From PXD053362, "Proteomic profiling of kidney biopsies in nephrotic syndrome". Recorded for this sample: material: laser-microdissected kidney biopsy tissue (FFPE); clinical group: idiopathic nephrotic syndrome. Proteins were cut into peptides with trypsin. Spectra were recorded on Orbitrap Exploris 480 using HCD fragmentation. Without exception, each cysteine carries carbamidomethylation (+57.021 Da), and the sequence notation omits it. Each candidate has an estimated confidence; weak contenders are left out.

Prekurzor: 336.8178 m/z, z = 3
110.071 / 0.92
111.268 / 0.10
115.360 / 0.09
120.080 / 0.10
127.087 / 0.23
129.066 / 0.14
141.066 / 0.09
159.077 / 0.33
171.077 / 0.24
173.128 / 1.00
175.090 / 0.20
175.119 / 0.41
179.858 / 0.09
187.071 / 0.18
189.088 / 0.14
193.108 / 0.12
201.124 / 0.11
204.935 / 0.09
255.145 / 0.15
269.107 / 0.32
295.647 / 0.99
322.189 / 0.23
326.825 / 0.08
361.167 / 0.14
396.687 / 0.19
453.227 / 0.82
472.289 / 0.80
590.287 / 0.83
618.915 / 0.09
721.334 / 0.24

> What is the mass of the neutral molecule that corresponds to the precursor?
Subtract 1.00728 from the m/z and multiply the result by 3: 1007.432 Da.

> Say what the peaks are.
y1 +R: 175.119
y2 +F: 322.189
y3 +M: 453.227
y4 +H: 590.287
y4^2: 295.647
y5 +M: 721.334
y5^2: 361.167
y6^2 +A: 396.687
a2: 189.088
DA-28 internal: 159.077
DA internal: 187.071
MH internal: 269.107
immonium H: 110.071
immonium F: 120.080

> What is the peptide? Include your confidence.
TDAMHMFR (99%)